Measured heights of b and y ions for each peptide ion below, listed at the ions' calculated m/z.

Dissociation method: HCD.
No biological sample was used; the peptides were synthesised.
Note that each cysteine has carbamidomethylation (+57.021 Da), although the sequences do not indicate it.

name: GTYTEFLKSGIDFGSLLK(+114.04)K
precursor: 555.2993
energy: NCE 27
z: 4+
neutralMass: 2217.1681
peakList:
  - [147.113, 160, "y1"]
  - [159.076, 490, "b2"]
  - [251.671, 20, "y3++"]
  - [308.213, 110, "y4++"]
  - [351.729, 90, "y5++"]
  - [380.240, 130, "y6++"]
  - [389.251, 430, "y2"]
  - [423.187, 60, "b4"]
  - [453.774, 200, "y7++"]
  - [502.335, 999, "y3"]
  - [511.287, 150, "y8++"]
  - [556.322, 180, "y14+++"]
  - [599.337, 30, "y15+++"]
  - [615.419, 420, "y4"]
  - [633.019, 140, "y16+++"]
  - [656.825, 120, "b12++"]
  - [687.374, 260, "y17+++"]
  - [699.298, 30, "b6"]
  - [702.451, 460, "y5"]
  - [703.904, 130, "y12++"]
  - [759.472, 559, "y6"]
  - [812.383, 40, "b7"]
  - [833.980, 350, "y14++"]
  - [898.501, 460, "y15++"]
  - [906.541, 130, "y7"]
  - [949.025, 130, "y16++"]
  - [1021.568, 90, "y8"]
  - [1084.531, 30, "b10"]
  - [1278.705, 30, "y11"]
  - [1312.642, 30, "b12"]

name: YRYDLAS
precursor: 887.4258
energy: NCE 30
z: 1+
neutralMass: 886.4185
peakList:
  - [320.172, 210, "b2"]
  - [483.235, 60, "b3"]
  - [598.262, 999, "b4"]
  - [711.346, 190, "b5"]
  - [782.383, 350, "b6"]

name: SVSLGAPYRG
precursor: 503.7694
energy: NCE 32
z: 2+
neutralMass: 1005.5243
peakList:
  - [187.108, 320, "b2"]
  - [274.140, 160, "b3"]
  - [492.257, 360, "y4"]
  - [563.294, 150, "y5"]
  - [620.315, 999, "y6"]
  - [733.399, 230, "y7"]
  - [820.431, 859, "y8"]

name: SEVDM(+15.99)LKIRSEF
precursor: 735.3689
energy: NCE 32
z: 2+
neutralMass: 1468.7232
peakList:
  - [166.086, 90, "y1"]
  - [217.082, 999, "b2"]
  - [316.150, 110, "b3"]
  - [382.161, 20, "y3"]
  - [390.224, 10, "y6++"]
  - [431.177, 170, "b4"]
  - [446.766, 40, "y7++"]
  - [520.284, 230, "y8++"]
  - [538.262, 500, "y4"]
  - [544.792, 120, "b9++"]
  - [577.797, 270, "y9++"]
  - [578.213, 110, "b5"]
  - [588.308, 40, "b10++"]
  - [627.332, 350, "y10++"]
  - [651.346, 669, "y5"]
  - [652.829, 160, "b11++"]
  - [691.297, 40, "b6"]
  - [691.853, 50, "y11++"]
  - [779.441, 739, "y6"]
  - [892.525, 519, "y7"]
  - [932.476, 60, "b8"]
  - [1039.560, 140, "y8"]
  - [1088.577, 40, "b9"]
  - [1154.587, 260, "y9"]
  - [1253.656, 100, "y10"]

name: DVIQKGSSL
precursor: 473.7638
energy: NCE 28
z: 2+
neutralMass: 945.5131
peakList:
  - [132.102, 99, "y1"]
  - [215.103, 530, "b2"]
  - [219.134, 86, "y2"]
  - [310.174, 12, "y6++"]
  - [328.187, 74, "b3"]
  - [366.716, 481, "y7++"]
  - [456.245, 25, "b4"]
  - [491.282, 370, "y5"]
  - [619.341, 530, "y6"]
  - [641.362, 12, "b6"]
  - [728.394, 49, "b7"]
  - [732.425, 999, "y7"]
  - [815.426, 37, "b8"]

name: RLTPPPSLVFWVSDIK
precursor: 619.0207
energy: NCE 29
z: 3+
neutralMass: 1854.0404
peakList:
  - [147.113, 90, "y1"]
  - [234.650, 60, "b4++"]
  - [260.197, 210, "y2"]
  - [270.192, 10, "b2"]
  - [283.176, 190, "b5++"]
  - [331.703, 60, "b6++"]
  - [371.240, 210, "b3"]
  - [374.205, 30, "y6++"]
  - [375.224, 190, "y3"]
  - [431.761, 140, "b8++"]
  - [447.740, 130, "y7++"]
  - [462.256, 270, "y4"]
  - [468.293, 70, "b4"]
  - [481.295, 250, "b9++"]
  - [497.274, 20, "y8++"]
  - [554.829, 80, "b10++"]
  - [561.324, 480, "y5"]
  - [565.346, 10, "b5"]
  - [647.869, 80, "b11++"]
  - [694.385, 20, "y12++"]
  - [697.403, 20, "b12++"]
  - [740.919, 10, "b13++"]
  - [747.404, 749, "y6"]
  - [749.430, 400, "b7"]
  - [862.515, 779, "b8"]
  - [894.472, 999, "y7"]
  - [961.583, 360, "b9"]
  - [993.540, 260, "y8"]
  - [1106.625, 40, "y9"]
  - [1108.651, 130, "b10"]
  - [1193.656, 60, "y10"]
  - [1290.709, 50, "y11"]

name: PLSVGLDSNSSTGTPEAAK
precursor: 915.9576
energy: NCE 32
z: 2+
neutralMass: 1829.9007
peakList:
  - [147.113, 140, "y1"]
  - [211.144, 470, "b2"]
  - [218.150, 140, "y2"]
  - [289.187, 250, "y3"]
  - [298.176, 649, "b3"]
  - [397.245, 70, "b4"]
  - [454.266, 80, "b5"]
  - [515.282, 999, "y5"]
  - [567.350, 50, "b6"]
  - [616.330, 90, "y6"]
  - [673.352, 180, "y7"]
  - [682.377, 80, "b7"]
  - [774.399, 160, "y8"]
  - [861.431, 160, "y9"]
  - [948.463, 190, "y10"]
  - [1062.506, 130, "y11"]
  - [1149.538, 280, "y12"]
  - [1264.565, 320, "y13"]
  - [1377.649, 100, "y14"]
  - [1434.671, 400, "y15"]
  - [1533.739, 90, "y16"]
  - [1620.771, 130, "y17"]

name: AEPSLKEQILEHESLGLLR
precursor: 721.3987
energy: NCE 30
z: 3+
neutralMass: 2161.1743
peakList:
  - [175.119, 340, "y1"]
  - [201.087, 60, "b2"]
  - [288.203, 110, "y2"]
  - [378.200, 120, "b7++"]
  - [401.287, 40, "y3"]
  - [442.230, 200, "b8++"]
  - [458.309, 310, "y4"]
  - [462.767, 929, "y8++"]
  - [498.772, 130, "b9++"]
  - [527.288, 280, "y9++"]
  - [571.393, 200, "y5"]
  - [583.830, 370, "y10++"]
  - [619.835, 50, "b11++"]
  - [626.351, 130, "b6"]
  - [640.372, 200, "y11++"]
  - [658.425, 829, "y6"]
  - [688.364, 310, "b12++"]
  - [704.401, 250, "y12++"]
  - [752.886, 529, "b13++"]
  - [755.393, 240, "b7"]
  - [768.923, 360, "y13++"]
  - [787.467, 909, "y7"]
  - [796.402, 110, "b14++"]
  - [852.944, 90, "b15++"]
  - [883.452, 500, "b8"]
  - [924.526, 999, "y8"]
  - [994.539, 60, "b18++"]
  - [996.536, 390, "b9"]
  - [1053.569, 719, "y9"]
  - [1109.620, 110, "b10"]
  - [1166.653, 470, "y10"]
  - [1238.663, 270, "b11"]
  - [1279.737, 120, "y11"]
  - [1407.795, 90, "y12"]